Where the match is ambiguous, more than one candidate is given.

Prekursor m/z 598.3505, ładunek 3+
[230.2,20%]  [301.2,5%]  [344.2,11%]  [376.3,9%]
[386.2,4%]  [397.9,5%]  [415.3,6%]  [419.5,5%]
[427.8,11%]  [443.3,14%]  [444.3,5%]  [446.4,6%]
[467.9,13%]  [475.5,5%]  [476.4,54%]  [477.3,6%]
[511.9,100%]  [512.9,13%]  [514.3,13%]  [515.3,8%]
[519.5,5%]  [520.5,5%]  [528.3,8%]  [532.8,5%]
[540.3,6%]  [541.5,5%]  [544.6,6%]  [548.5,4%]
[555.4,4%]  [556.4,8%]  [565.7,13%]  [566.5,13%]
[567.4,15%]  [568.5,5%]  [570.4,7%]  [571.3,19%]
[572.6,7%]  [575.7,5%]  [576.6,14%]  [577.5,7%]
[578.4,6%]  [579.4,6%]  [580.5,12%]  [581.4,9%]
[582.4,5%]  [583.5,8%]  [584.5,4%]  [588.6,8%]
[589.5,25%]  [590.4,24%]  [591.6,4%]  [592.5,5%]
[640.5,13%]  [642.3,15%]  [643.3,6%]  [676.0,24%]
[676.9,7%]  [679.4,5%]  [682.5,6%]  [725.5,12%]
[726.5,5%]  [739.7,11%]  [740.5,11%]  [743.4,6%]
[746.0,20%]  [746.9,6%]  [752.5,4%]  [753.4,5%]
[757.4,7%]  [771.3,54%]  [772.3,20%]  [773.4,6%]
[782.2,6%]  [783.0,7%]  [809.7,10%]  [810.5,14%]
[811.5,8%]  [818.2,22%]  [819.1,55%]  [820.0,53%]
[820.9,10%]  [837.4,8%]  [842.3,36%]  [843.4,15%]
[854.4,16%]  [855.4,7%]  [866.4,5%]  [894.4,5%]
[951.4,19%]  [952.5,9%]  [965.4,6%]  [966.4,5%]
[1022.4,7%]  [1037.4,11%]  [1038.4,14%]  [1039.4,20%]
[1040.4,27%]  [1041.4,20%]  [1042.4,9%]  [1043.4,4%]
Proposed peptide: (+229.16)-NVAGAEAPPPQK(+229.16)R
Probability correct: 0.99
Elemental formula: C73[13C]8H135N21[15N]2O22
Monoisotopic mass: 1792.0361 Da
Cleavages seen: 9 of 12
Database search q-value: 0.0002
Organism: Homo sapiens
Neutral mass: 1792.030 Da
Residues the ladder does not order: P10-R13
Peaks accounted for: b1 at 344.2, a2 at 415.3, b2 at 443.3, b2 M+1 at 444.3, y6^2 at 476.4, y7^2 at 511.9, b3 at 514.3, b10^2 or y8-18^2 at 567.4, b4 at 571.3, y8^2 at 576.6, y10^2 at 640.5, b5 at 642.3, y11^2 at 676.0, y12^2 at 725.5, y4 at 757.4, b6 at 771.3, b6 M+1 at 772.3, b7 at 842.3, b7 M+1 at 843.4, y5 at 854.4, y5 M+1 at 855.4, y6 at 951.4, y6 M+1 at 952.5

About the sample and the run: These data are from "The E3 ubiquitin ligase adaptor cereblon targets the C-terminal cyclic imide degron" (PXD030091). Organisms in this study: Homo sapiens and Bos taurus. The study maps C-terminal cyclic imide post-translational modifications in proteins and tests whether the E3 ligase adaptor cereblon recognises them as degrons. Proteomes of tissues (red blood cells, bovine lens) and human cell lines were profiled by TMT-labelled quantitative proteomics to see how cereblon regulates these modifications globally. Recorded for this sample: strain: MM.1S; material: cells. The proteins were cleaved with trypsin. The instrument in this experiment was Orbitrap Fusion Lumos; ions were fragmented by CID. Expect fragment mass errors of up to 0.5 m/z.